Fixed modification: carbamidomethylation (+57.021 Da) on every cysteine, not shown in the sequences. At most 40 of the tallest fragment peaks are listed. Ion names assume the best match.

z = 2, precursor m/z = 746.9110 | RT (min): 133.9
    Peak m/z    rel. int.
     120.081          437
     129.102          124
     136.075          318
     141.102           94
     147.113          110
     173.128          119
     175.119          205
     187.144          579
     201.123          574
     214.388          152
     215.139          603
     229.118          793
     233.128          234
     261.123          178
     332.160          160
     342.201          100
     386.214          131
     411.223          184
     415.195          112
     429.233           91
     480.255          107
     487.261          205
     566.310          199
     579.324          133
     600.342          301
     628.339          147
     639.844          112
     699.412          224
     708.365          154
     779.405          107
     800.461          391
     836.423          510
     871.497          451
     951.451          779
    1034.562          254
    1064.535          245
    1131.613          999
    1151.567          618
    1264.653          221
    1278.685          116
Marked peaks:
  175.119 y1 +R
  386.214 y3 +PN
  487.261 y4 +T
  600.342 y5 +I
  699.412 y6 +V
  800.461 y7 +T
  871.497 y8 +A
  1034.562 y9 +Y
  1131.613 y10 +P
  566.310 y10^2
  1278.685 y11 +F
  639.844 y11^2
  215.139 b2 +TL
  187.144 a2
  173.128 int(TV-CO)
  201.123 int(TV)
  233.128 int(PY-CO)
  261.123 int(PY)
  332.160 int(PYA)
  120.081 imm(F)
  136.075 imm(Y)
Putative IDs:
1. TLFPYATVITPNR	0.50
2. TLFPYATLVTPNR	0.45
More than one peptide fits the precursor and some of the fragments.
Precursor neutral mass: 1491.807 Da

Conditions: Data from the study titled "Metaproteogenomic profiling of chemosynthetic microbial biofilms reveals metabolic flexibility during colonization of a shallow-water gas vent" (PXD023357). Sample details: organism: microbial mat metagenome (Epsilon- and Gammaproteobacteria); material: filamentous microbial biofilm; setting: shallow-water marine gas vent, about 3 m depth; extract: total protein, Laemmli buffer and urea, in-gel trypsin digest; method: label-free nanoLC-MS/MS, C18, Q Exactive HF, data-dependent acquisition. Peptides were generated by digestion with trypsin.